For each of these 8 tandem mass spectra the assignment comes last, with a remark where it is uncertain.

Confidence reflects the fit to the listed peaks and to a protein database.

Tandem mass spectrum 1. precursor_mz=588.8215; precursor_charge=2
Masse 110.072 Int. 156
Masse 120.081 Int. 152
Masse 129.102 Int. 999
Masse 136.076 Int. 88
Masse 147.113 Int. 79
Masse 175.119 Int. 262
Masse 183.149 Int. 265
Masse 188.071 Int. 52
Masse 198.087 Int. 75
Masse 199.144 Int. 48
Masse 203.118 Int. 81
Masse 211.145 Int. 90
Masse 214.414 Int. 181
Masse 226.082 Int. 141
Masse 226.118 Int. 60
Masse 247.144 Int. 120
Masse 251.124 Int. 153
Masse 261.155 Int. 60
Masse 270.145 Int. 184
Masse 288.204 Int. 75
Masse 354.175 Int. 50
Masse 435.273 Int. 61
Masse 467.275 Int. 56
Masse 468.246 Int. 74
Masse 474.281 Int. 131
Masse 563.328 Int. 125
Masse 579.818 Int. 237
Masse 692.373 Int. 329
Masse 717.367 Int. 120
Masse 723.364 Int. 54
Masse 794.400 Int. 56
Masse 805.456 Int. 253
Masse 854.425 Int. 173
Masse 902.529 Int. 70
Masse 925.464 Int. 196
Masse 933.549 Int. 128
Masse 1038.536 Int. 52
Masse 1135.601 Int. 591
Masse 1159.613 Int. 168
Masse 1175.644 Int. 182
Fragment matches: y1 175.119, y2 288.204, y3 435.273, y4 563.328, y5 692.373, y6 805.456, y7 933.549, y7++ 467.275, b2-H2O 226.082, b3-H2O 354.175, b4-NH3 468.246, prec-H2O++ 579.818, imm(F) 120.081
Rank 1: QDKLEQFIR, 0.99
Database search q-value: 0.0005 | Precursor neutral mass: 1175.628 Da | Residues whose order the peaks leave open: Q1-D2

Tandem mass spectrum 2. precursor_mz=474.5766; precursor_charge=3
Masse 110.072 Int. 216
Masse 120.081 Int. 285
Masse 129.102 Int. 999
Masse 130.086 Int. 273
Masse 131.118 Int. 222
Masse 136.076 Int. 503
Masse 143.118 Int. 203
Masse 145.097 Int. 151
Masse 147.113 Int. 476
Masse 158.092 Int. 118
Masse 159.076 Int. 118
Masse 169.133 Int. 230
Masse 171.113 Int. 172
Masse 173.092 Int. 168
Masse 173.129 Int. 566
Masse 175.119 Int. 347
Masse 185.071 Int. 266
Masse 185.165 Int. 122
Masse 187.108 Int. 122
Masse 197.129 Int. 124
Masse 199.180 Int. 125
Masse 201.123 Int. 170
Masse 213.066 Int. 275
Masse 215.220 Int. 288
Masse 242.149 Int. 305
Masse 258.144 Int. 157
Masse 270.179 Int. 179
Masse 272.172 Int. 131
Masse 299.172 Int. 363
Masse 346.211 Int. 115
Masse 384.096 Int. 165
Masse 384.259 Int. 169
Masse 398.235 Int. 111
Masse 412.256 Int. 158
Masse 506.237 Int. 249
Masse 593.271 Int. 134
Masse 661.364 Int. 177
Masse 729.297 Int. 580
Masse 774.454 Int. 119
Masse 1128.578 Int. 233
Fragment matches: y1 147.113, b2 201.123, y1-H2O 129.102, y1-NH3 130.086, a2 173.129, a3 270.179, imm(F) 120.081
Rank 1: SLPVEEKN[+0.9840]ETFK, 0.35; alternatively anything else, 0.65
Precursor neutral mass: 1420.708 Da

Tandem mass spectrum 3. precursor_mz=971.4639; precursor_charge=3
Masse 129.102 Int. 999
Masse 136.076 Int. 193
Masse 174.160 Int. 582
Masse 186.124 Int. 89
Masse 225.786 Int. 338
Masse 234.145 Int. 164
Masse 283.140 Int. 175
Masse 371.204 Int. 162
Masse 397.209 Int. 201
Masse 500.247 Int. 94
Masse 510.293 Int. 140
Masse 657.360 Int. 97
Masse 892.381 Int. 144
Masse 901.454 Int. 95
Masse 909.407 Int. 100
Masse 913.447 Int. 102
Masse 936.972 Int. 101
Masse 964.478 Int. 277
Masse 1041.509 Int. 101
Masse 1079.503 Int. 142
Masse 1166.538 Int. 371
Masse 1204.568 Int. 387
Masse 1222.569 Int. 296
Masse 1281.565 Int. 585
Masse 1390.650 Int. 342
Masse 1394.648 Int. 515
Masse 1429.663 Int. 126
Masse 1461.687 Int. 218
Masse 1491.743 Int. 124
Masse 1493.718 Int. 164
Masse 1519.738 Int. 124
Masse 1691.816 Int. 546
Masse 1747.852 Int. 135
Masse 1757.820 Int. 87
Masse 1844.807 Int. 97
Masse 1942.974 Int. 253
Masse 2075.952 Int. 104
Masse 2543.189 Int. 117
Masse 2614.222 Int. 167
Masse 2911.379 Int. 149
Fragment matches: b4 371.204, b5 500.247, b8 892.381, b11 1222.569, b13 1390.650, y1-H2O 129.102, b3-NH3 283.140, b11-H2O 1204.568, imm(Y) 136.076
Rank 1: NGKAEDNYKTTPAVLDSDGSYFLYNK with an M+2 precursor, 0.50; alternatively NGKAEDNYKTTPAVLDSDGSYFLYN[+0.9840]K with an M+1 precursor, 0.10; alternatively anything else, 0.40
A deamidated peptide is hard to tell from a heavier isotope of the unmodified one.
Precursor neutral mass: 2911.370 Da (M+2 peak)

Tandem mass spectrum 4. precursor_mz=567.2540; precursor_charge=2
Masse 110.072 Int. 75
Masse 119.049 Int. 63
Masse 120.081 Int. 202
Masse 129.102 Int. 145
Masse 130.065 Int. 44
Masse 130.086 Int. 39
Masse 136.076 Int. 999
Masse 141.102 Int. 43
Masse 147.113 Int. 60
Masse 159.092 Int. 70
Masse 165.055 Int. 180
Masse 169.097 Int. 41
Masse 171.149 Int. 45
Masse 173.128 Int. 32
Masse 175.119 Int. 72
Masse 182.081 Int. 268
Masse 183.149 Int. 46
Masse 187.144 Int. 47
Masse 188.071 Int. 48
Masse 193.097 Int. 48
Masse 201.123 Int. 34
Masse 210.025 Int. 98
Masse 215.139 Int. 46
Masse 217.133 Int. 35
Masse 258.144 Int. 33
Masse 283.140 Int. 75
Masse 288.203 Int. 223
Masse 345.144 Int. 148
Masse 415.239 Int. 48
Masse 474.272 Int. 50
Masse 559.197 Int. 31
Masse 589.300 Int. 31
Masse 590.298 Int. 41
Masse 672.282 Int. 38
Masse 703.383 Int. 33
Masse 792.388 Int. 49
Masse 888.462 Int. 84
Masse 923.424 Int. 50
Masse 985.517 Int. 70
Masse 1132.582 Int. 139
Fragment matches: y1 182.081, y2 345.144, b2 215.139, b7-H2O 672.282, a2 187.144, internal-SAV 258.144, imm(Y) 136.076
Rank 1: LTSDDSAVYY, 0.65; alternatively anything else, 0.35
Precursor neutral mass: 1132.493 Da

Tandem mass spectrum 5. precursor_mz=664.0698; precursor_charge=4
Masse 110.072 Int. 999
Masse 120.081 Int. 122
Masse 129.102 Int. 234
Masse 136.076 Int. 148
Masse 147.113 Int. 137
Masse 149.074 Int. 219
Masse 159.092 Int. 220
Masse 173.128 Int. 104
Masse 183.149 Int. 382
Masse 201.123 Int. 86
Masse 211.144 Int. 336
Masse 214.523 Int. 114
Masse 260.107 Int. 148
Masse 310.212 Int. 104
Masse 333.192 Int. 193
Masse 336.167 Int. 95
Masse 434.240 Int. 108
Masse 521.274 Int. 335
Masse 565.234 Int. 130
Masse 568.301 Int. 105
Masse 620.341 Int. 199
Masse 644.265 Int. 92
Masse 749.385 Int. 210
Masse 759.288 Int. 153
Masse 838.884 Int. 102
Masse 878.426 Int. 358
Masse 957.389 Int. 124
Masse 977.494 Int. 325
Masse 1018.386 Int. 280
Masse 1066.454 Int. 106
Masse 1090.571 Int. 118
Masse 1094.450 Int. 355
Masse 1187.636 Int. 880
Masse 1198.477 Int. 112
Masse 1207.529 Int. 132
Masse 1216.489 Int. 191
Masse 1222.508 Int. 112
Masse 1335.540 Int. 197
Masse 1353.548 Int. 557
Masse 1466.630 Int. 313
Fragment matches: y1 147.113, y2 333.192, y3 434.240, y4 521.274, y5 620.341, y6 749.385, y7 878.426, y8 977.494, y9 1090.571, y10 1187.636, b2 260.107, b8 1018.386, b10 1216.489, b11 1353.548, b12 1466.630, b14++ 838.884, y1-H2O 129.102, b10-H2O 1198.477, b11-H2O 1335.540, internal-IP-CO 183.149, internal-IP 211.144, internal-PLV 310.212, internal-PTH 336.167, internal-PLVEE 568.301, imm(H) 110.072, imm(W) 159.092
Rank 1: MQNEREN[+0.9840]DPTHIPLVEEVSTWK, 0.50; alternatively MQN[+0.9840]ERENDPTHIPLVEEVSTWK, 0.45
The doubt is over which residue is modified.
Precursor neutral mass: 2652.250 Da

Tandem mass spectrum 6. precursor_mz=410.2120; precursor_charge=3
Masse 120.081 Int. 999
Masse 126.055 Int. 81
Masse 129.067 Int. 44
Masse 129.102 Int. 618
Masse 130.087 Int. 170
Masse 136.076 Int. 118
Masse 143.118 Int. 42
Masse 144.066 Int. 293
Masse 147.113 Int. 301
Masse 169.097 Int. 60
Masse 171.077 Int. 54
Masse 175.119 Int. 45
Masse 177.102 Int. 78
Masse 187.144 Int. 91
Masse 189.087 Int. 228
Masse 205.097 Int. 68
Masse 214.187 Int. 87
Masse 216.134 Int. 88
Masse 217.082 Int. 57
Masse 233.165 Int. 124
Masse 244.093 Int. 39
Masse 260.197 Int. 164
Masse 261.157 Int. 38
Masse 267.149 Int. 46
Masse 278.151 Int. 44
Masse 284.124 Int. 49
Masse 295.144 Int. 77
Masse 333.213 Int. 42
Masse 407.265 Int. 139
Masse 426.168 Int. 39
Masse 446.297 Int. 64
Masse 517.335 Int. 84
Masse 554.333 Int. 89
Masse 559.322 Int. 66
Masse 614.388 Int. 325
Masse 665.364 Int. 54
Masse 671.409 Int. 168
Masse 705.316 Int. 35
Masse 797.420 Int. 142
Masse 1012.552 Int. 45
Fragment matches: y1 147.113, y2 260.197, y3 407.265, y4 554.333, y6 797.420, y8 1012.552, b2 217.082, y1-H2O 129.102, y1-NH3 130.087, y5-NH3 665.364, a2 189.087, internal-SK 216.134, internal-FL-CO 233.165, internal-N[+0.9840]Q 244.093, internal-FL 261.157, internal-FF-CO 267.149, internal-FF 295.144, imm(F) 120.081
Rank 1: DTSKN[+0.9840]QFFLK, 0.95; alternatively DTSKNQ[+0.9840]FFLK, 0.05
The doubt is over which residue is modified.
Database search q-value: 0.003 | Precursor neutral mass: 1227.614 Da | Residues whose order the peaks leave open: D1-T2, S3-K4, N5-Q6

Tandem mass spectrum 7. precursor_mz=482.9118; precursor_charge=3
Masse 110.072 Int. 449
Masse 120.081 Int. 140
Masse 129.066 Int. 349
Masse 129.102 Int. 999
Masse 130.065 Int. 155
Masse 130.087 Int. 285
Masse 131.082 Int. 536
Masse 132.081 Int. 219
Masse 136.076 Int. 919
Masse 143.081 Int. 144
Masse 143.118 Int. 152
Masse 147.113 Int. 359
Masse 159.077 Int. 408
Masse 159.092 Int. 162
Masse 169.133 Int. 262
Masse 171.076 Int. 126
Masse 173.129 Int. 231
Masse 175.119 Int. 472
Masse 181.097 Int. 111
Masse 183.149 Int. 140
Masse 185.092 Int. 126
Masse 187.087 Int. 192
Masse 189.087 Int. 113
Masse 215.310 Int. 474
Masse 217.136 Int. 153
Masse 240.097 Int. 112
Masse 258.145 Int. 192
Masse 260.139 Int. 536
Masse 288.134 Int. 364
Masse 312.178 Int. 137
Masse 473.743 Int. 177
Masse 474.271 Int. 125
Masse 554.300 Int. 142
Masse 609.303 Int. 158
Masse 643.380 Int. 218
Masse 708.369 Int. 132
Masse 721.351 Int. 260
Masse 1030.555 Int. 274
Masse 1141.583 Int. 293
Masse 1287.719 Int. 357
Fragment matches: y1 147.113, y10 1030.555, b2 288.134, y1-H2O 129.102, y1-NH3 130.087, y2-NH3 258.145, y11-H2O 1141.583, a2 260.139, imm(W) 159.092
Rank 1: TWEPSTGKDAVQK, 0.85; alternatively anything else, 0.15
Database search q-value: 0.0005 | Precursor neutral mass: 1445.714 Da | Residues whose order the peaks leave open: T1-W2, P4-Q12

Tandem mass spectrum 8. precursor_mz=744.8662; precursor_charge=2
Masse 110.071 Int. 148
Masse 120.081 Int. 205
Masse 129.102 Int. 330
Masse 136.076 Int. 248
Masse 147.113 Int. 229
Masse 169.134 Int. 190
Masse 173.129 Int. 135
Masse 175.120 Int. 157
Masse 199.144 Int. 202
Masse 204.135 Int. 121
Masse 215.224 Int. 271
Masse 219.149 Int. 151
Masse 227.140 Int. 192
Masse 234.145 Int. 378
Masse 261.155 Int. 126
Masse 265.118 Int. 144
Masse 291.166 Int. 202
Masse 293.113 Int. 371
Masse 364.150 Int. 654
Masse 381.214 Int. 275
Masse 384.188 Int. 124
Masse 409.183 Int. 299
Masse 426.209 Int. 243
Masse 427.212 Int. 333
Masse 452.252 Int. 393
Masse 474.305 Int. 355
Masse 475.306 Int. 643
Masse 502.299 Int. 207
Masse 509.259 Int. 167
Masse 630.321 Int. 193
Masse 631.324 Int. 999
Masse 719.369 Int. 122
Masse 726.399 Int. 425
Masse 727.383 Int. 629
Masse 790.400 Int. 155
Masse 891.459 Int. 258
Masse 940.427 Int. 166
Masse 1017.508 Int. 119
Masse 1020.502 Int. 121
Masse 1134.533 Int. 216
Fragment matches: y1 175.120, y6 719.369, y7 790.400, y8 891.459, y9 1020.502, y10 1134.533, b2 227.140, a2 199.144
Rank 1: [+26.0157]-ISQNETASNELTR, 0.35; alternatively anything else, 0.65
Precursor neutral mass: 1487.718 Da

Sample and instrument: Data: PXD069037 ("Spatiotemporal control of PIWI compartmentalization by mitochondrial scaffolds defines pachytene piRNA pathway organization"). Organism(s): Mus musculus. The protease used was trypsin. The instrument used was Q Exactive. These are deconvoluted peaks, so an ion of higher charge, the precursor included, can appear at its 1+ m/z.